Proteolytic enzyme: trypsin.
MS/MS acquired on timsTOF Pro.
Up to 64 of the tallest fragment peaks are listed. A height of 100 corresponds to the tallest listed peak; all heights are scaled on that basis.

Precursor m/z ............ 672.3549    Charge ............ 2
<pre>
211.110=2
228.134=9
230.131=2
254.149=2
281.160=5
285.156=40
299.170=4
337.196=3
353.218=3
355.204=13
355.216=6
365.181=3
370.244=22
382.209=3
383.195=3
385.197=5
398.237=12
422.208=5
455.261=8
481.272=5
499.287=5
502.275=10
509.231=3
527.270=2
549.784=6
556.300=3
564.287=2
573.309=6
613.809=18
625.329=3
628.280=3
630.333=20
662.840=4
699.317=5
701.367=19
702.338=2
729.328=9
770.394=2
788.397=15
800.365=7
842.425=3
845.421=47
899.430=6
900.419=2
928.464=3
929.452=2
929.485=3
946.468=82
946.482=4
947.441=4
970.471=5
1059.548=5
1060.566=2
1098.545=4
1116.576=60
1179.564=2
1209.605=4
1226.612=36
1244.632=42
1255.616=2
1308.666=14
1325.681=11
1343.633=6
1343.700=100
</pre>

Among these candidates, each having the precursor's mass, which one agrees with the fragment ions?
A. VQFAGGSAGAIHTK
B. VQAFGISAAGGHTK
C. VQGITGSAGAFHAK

C, VQGITGSAGAFHAK.

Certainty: 99%
Explained peaks:
- 355.204: y3 +HAK
- 502.275: y4 +F
- 573.309: y5 +A
- 630.333: y6 +G
- 701.367: y7 +A
- 788.397: y8 +S
- 845.421: y9 +G
- 946.468: y10 +T
- 1059.548: y11 +I
- 1116.576: y12 +G
- 1244.632: y13 +Q
- 228.134: b2 +VQ
- 285.156: b3 +G
- 398.237: b4 +I
- 499.287: b5 +T
- 556.300: b6 +G
- 842.425: b10
- 337.196: y3-H2O
- 770.394: y8-H2O
- 928.464: y10-H2O
- 929.452: y10-NH3
- 1098.545: y12-H2O
- 549.784: y12-H2O(2+)
- 1226.612: y13-H2O
- 613.809: y13-H2O(2+)
- 211.110: b2-NH3
- 481.272: b5-H2O
- 625.329: b7-H2O
- 1179.564: b13-H2O
- 370.244: a4
- 1343.700: precursor
- 299.170: internal QGI